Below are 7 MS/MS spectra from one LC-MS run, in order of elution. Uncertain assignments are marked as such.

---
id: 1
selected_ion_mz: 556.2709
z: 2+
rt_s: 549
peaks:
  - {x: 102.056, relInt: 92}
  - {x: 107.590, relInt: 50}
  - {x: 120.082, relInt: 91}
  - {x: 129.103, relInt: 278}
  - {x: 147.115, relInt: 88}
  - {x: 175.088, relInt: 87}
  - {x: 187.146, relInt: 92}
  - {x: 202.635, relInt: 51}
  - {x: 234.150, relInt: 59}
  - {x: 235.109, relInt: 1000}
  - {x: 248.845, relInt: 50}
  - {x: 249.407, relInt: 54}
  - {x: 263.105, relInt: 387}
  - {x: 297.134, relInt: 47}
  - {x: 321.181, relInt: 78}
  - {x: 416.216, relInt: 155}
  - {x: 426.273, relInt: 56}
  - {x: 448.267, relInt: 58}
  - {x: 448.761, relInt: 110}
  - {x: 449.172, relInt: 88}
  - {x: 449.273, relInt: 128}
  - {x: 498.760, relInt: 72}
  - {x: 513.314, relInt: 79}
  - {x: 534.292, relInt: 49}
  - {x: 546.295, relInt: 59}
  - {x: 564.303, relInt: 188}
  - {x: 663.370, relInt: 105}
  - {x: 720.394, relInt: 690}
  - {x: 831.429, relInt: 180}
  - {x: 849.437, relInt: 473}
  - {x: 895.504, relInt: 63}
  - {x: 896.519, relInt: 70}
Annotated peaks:
m/z 147.115: y_1
m/z 234.150: y_2
m/z 321.181: y_3
m/z 449.273: y_4
m/z 564.303: y_5
m/z 663.370: y_6
m/z 720.394: y_7
m/z 849.437: y_8
m/z 498.760: y_9(2+)
m/z 263.105: b_2
m/z 449.172: b_4
m/z 129.103: y_1-H2O
m/z 546.295: y_5-H2O
m/z 831.429: y_8-H2O
m/z 416.216: y_8-H2O(2+)
m/z 235.109: a_2
m/z 102.056: E immonium
m/z 120.082: F immonium
First choice: DFEGVDKSSK
Confidence in the match: secure, 99%
Other possibilities: none

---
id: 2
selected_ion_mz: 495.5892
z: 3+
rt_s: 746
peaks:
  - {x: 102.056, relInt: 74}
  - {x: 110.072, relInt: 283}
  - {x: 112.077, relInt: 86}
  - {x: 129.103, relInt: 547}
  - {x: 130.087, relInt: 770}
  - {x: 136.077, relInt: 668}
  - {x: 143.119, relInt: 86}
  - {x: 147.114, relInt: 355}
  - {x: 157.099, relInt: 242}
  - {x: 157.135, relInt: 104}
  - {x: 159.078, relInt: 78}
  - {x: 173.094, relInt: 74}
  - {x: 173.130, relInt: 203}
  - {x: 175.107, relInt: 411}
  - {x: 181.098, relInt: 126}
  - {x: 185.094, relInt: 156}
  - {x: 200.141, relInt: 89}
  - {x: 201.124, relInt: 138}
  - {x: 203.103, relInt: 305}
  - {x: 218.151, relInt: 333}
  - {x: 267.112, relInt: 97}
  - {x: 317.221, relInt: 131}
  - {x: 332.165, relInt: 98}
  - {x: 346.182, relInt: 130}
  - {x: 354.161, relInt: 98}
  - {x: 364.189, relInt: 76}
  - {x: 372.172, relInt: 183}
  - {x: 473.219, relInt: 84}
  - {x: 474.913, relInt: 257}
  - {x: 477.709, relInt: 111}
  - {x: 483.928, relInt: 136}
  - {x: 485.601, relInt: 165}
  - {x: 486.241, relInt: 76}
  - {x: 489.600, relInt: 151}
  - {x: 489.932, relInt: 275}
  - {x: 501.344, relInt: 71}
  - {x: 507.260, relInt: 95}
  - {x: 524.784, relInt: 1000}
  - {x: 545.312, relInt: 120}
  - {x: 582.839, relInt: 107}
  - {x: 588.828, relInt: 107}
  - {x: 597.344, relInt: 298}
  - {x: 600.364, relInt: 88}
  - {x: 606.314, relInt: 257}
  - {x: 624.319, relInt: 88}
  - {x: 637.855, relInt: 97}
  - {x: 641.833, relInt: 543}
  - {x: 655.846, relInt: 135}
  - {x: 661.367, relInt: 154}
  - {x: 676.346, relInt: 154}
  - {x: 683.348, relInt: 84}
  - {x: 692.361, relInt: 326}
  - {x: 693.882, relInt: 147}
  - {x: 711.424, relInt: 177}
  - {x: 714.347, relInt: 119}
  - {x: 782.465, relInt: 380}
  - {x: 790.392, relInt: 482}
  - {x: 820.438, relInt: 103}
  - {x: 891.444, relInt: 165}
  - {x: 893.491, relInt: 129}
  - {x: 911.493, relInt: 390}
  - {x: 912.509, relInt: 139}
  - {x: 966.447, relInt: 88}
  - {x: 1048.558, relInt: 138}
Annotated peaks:
m/z 147.114: y_1
m/z 218.151: y_2
m/z 317.221: y_3
m/z 501.344: y_5
m/z 711.424: y_7
m/z 782.465: y_8
m/z 911.493: y_9
m/z 1048.558: y_10
m/z 524.784: y_10(2+)
m/z 606.314: y_11(2+)
m/z 641.833: y_12(2+)
m/z 692.361: y_13(2+)
m/z 203.103: b_2
m/z 129.103: y_1-H2O
m/z 130.087: y_1-NH3
m/z 200.141: y_2-H2O
m/z 201.124: y_2-NH3
m/z 893.491: y_9-H2O
m/z 683.348: y_13-H2O(2+)
m/z 185.094: b_2-H2O
m/z 175.107: a_2
m/z 173.094: int. TA
m/z 267.112: int. HE
m/z 473.219: int. TAYH
m/z 102.056: E immonium
m/z 110.072: H immonium
m/z 136.077: Y immonium
First choice: TTAYHEAGH[Oxidation]ALVAK
Confidence in the match: favoured, 75%
Other possibilities: none

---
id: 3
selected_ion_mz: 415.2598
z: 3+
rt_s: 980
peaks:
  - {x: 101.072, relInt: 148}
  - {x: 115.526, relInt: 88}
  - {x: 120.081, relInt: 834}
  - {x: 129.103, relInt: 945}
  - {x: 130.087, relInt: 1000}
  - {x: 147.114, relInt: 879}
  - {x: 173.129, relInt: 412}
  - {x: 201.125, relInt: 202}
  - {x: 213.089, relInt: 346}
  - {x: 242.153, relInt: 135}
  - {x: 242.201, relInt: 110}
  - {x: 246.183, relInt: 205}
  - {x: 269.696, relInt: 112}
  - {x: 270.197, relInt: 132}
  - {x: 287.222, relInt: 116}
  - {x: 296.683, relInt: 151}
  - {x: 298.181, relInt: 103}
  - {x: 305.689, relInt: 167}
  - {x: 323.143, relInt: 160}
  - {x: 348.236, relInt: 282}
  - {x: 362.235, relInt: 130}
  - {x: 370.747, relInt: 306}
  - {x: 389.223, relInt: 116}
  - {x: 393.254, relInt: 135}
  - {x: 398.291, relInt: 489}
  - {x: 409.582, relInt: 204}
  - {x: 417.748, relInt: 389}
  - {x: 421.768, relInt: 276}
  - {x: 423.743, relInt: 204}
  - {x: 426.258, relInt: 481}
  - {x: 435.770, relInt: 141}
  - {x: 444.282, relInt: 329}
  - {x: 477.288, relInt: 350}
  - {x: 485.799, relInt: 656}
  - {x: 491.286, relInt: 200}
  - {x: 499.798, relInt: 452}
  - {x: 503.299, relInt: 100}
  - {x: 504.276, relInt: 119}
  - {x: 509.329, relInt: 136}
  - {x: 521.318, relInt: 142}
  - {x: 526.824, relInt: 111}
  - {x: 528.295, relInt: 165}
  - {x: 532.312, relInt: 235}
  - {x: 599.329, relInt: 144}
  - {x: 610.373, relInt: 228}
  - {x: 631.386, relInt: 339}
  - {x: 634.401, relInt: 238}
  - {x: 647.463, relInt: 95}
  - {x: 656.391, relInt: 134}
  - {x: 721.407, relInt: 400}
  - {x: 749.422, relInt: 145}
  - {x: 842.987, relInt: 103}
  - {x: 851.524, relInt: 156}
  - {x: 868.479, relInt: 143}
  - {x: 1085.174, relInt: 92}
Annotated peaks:
m/z 147.114: y_1
m/z 246.183: y_2
m/z 393.254: y_3
m/z 521.318: y_4
m/z 634.401: y_5
m/z 749.422: y_6
m/z 423.743: y_7(2+)
m/z 270.197: b_2
m/z 398.291: b_3
m/z 610.373: b_5
m/z 305.689: b_5(2+)
m/z 362.235: b_6(2+)
m/z 851.524: b_7
m/z 426.258: b_7(2+)
m/z 499.798: b_8(2+)
m/z 129.103: y_1-H2O
m/z 130.087: y_1-NH3
m/z 503.299: y_4-H2O
m/z 504.276: y_4-NH3
m/z 296.683: b_5-H2O(2+)
m/z 417.748: b_7-NH3(2+)
m/z 491.286: b_8-NH3(2+)
m/z 242.201: a_2
m/z 409.582: parent-NH3(3+)
m/z 213.089: int. PD
m/z 242.153: int. LQ
m/z 389.223: int. LQF
m/z 101.072: Q immonium
m/z 120.081: F immonium
First choice: RIKPDLQFVK
Confidence in the match: secure, 99%
Other possibilities: none

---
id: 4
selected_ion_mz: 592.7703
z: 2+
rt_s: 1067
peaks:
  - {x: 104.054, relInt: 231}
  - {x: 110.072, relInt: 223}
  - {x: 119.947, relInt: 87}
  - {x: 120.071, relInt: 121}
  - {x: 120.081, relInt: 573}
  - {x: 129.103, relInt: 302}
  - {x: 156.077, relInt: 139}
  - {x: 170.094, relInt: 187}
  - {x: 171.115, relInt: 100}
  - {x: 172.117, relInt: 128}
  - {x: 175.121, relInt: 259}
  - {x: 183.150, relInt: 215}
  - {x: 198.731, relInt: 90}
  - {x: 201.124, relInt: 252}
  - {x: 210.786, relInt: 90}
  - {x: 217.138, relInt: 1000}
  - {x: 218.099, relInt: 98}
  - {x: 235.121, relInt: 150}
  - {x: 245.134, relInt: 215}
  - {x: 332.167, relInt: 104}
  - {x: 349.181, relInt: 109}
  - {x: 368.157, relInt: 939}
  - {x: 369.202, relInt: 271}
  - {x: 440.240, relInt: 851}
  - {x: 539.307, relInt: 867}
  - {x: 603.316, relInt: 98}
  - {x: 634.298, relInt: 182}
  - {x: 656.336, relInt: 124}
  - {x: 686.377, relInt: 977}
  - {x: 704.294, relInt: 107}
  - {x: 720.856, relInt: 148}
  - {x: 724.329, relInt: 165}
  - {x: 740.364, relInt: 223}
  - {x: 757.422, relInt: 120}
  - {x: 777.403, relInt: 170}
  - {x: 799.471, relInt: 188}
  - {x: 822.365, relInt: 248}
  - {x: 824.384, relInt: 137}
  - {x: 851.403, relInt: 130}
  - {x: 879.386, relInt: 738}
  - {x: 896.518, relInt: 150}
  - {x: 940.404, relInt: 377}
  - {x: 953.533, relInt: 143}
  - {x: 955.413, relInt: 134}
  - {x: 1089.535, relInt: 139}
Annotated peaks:
m/z 156.077: y_1
m/z 368.157: y_3
m/z 724.329: y_7
m/z 940.404: y_9
m/z 245.134: b_2
m/z 332.167: b_3
m/z 704.294: b_7
m/z 217.138: a_2
m/z 104.054: M immonium
m/z 110.072: H immonium
First choice: MLSEGGEIPDH
Confidence in the match: secure, 99%
Other possibilities: none

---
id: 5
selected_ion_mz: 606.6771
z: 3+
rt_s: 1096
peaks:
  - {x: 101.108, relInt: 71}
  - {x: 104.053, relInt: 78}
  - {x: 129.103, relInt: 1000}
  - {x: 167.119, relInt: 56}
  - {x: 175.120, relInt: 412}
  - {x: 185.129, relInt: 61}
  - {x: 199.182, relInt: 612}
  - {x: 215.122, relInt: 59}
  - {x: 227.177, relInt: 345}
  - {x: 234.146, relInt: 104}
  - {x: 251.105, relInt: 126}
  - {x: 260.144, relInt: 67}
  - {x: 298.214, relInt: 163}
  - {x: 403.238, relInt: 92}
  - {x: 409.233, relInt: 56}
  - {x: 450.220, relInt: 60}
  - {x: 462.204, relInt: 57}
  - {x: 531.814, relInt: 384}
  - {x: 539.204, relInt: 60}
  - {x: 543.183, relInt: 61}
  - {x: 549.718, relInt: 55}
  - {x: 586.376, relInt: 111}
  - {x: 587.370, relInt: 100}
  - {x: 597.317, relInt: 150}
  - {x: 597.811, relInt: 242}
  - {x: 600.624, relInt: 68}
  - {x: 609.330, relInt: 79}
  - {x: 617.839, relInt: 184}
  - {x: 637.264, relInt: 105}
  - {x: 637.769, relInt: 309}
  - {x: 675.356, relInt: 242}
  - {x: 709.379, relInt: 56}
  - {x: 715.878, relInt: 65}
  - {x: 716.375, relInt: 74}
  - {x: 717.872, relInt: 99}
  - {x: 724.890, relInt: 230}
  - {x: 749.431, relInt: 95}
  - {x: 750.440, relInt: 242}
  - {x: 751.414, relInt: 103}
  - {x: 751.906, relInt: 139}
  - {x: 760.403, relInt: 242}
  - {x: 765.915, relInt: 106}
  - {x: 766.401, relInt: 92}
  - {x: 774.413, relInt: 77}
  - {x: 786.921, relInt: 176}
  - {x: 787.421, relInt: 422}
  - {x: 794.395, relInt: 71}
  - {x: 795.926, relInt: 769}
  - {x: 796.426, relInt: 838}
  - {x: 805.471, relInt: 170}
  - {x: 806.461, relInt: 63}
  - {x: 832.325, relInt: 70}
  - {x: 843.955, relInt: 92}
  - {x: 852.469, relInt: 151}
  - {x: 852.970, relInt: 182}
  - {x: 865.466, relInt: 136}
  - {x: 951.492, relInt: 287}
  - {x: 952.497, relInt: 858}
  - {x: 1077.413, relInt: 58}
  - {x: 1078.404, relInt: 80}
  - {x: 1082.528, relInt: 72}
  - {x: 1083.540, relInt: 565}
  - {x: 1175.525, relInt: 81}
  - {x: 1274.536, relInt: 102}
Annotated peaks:
m/z 175.120: y_1
m/z 531.814: y_8(2+)
m/z 617.839: y_10(2+)
m/z 675.356: y_11(2+)
m/z 724.890: y_12(2+)
m/z 760.403: y_13(2+)
m/z 795.926: y_14(2+)
m/z 852.469: y_15(2+)
m/z 227.177: b_2
m/z 298.214: b_3
m/z 609.330: y_10-NH3(2+)
m/z 715.878: y_12-H2O(2+)
m/z 716.375: y_12-NH3(2+)
m/z 786.921: y_14-H2O(2+)
m/z 843.955: y_15-NH3(2+)
m/z 199.182: a_2
m/z 787.421: y_14-H2O(2+) iso1
m/z 796.426: y_14(2+) iso1
m/z 852.970: y_15(2+) iso1
First choice: ILAAVDGDYRPTTIRR isolated at M+1
Confidence in the match: secure, 99%
Other possibilities: none

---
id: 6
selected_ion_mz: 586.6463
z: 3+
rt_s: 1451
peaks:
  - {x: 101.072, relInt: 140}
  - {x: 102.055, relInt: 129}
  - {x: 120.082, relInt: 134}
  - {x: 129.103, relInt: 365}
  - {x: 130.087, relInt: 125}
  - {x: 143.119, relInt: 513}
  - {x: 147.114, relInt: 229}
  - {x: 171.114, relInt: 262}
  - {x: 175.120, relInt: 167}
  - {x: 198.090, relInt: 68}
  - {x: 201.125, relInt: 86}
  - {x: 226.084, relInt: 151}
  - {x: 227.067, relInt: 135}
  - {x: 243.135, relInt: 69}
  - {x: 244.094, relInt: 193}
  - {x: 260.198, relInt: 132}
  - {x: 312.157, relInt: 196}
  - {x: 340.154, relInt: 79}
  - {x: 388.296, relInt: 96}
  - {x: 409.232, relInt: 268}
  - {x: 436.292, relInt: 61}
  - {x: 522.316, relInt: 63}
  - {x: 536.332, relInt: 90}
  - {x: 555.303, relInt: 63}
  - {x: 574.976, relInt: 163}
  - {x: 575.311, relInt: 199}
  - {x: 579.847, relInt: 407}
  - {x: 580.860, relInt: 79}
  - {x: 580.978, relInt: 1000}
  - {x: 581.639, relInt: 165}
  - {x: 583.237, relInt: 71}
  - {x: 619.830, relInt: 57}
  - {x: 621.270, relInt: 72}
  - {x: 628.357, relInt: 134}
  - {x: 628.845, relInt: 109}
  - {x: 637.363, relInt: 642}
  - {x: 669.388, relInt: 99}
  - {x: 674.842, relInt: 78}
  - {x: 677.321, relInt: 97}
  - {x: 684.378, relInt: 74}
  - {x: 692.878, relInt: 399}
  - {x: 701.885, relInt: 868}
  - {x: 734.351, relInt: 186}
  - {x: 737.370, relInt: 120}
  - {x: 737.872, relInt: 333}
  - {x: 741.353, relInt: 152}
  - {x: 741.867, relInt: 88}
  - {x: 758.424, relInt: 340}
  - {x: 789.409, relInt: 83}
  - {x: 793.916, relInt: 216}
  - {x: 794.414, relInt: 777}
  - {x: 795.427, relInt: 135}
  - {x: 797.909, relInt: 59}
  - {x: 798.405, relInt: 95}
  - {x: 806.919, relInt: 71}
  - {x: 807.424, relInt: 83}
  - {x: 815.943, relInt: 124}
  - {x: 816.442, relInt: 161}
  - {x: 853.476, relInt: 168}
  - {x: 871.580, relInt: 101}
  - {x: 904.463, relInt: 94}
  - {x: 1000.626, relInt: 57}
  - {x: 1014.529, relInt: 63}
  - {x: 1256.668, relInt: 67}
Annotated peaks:
m/z 175.120: y_1
m/z 409.232: y_3
m/z 522.316: y_4
m/z 669.388: y_5
m/z 853.476: y_7
m/z 737.370: y_12(2+)
m/z 793.916: y_13(2+)
m/z 171.114: b_2
m/z 904.463: b_8
m/z 674.842: b_12(2+)
m/z 143.119: a_2
m/z 102.055: E immonium
m/z 120.082: F immonium
m/z 737.872: y_12(2+) iso1
m/z 794.414: y_13(2+) iso1
First choice: AVLGERYDPSFLPHR isolated at M+1
Confidence in the match: secure, 99%
Other possibilities: none

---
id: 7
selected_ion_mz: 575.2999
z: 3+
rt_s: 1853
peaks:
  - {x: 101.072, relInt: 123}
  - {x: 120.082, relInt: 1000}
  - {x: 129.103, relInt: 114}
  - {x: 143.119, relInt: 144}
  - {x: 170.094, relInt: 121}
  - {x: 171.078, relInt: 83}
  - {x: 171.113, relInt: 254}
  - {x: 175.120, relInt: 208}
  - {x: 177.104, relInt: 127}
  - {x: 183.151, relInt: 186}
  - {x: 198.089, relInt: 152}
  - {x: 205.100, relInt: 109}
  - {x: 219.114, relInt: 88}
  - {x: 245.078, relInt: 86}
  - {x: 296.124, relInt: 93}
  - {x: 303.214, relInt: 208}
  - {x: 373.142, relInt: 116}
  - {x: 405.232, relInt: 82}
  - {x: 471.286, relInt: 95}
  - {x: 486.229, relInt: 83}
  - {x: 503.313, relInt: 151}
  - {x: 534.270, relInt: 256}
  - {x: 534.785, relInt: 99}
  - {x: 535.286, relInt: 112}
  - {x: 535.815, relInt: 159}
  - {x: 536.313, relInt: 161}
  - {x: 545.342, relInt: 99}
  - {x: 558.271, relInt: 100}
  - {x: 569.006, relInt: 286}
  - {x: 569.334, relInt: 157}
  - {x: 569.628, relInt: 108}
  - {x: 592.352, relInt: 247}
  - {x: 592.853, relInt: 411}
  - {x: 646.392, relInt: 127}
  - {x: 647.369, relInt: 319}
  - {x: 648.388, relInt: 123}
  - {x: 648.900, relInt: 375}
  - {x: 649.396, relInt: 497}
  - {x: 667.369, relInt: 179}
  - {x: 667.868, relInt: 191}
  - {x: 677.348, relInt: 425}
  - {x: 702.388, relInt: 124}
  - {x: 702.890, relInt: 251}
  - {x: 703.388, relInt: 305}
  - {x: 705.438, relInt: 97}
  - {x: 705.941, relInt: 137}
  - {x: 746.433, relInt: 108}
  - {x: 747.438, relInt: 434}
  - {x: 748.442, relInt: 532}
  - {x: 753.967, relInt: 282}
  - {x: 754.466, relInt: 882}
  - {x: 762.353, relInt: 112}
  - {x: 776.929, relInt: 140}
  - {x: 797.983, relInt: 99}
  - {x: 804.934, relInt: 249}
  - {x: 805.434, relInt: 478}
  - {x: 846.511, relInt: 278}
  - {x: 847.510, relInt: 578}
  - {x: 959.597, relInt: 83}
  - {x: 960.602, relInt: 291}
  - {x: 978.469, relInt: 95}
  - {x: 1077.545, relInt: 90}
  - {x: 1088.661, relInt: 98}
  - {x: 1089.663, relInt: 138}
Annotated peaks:
m/z 175.120: y_1
m/z 405.232: y_3
m/z 534.270: y_4
m/z 647.369: y_5
m/z 746.433: y_6
m/z 677.348: y_13(2+)
m/z 978.469: b_11
m/z 1077.545: b_12
m/z 177.104: b_4-H2O(2+)
m/z 101.072: a_2
m/z 569.628: parent-NH3(3+)
First choice: AGNKGVEAASAVLEMVR plus a sodium ion in place of a proton (+21.982 Da), site not determined
Confidence in the match: uncertain, 40%
Other possibilities: none

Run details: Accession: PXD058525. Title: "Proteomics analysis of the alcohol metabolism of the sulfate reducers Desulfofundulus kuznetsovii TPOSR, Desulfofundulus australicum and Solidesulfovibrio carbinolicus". Sample details: material: cells; genotype: wild type; treatment: electron donor: ethanol; dose: 20 mM; medium: sulfate basal medium with cobalt and vitamin B12; time: mid-exponential phase. Protein cleavage by trypsin. Spectra were acquired by HCD fragmentation; the instrument was Orbitrap Exploris 480.